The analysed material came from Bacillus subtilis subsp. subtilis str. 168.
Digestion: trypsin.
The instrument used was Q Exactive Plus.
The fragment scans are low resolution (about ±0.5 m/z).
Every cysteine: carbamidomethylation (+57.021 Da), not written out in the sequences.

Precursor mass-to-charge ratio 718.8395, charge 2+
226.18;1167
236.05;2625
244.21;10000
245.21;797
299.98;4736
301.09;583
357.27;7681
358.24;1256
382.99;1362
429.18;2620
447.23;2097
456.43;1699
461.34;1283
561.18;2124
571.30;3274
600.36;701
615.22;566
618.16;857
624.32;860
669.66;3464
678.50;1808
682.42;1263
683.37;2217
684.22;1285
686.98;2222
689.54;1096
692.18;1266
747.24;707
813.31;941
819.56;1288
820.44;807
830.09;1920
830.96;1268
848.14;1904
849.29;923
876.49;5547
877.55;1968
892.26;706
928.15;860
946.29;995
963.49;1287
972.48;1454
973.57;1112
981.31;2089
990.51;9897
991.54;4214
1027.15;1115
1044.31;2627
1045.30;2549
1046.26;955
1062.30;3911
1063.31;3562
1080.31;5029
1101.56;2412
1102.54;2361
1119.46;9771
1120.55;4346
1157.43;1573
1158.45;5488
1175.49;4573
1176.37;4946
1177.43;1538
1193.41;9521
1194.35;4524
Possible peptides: {"(ac)-M(ox)QENGTFDVLPK": "fairly confident"}
Calculated monoisotopic mass: 1435.6653 Da | Mass error: -0.6 ppm | Intensity explained: 65% | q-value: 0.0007 | Protein match: Small ribosomal subunit protein uS2 (rpsB, P21464) | Position in protein: 120-131 | Species: Bacillus subtilis | Measured neutral mass: 1435.664 Da
Fragment ions:
  244.21 y2
  990.51 y9
  1119.46 y10
  1193.41 b10
  357.27 y3
  876.49 y8
  1080.31 b9
  299.98 b2-H2O
  1175.49 b10-H2O
  1194.35 b10 13C
  1120.55 y10 13C
  991.54 y9 13C
  1062.30 b9-H2O
  571.30 y5
  429.18 b3-H2O
  1101.56 y10-H2O
  561.18 b4
  447.23 b3
  981.31 b8
  877.55 y8 13C
  456.43 y4
  972.48 y9-H2O
  819.56 y7
  358.24 y3 13C
  226.18 y2-H2O
  973.57 y9-H2O 13C
  624.32 y11++
  618.16 b5
  820.44 y7 13C
  600.36 b5-H2O
  615.22 y11-H2O++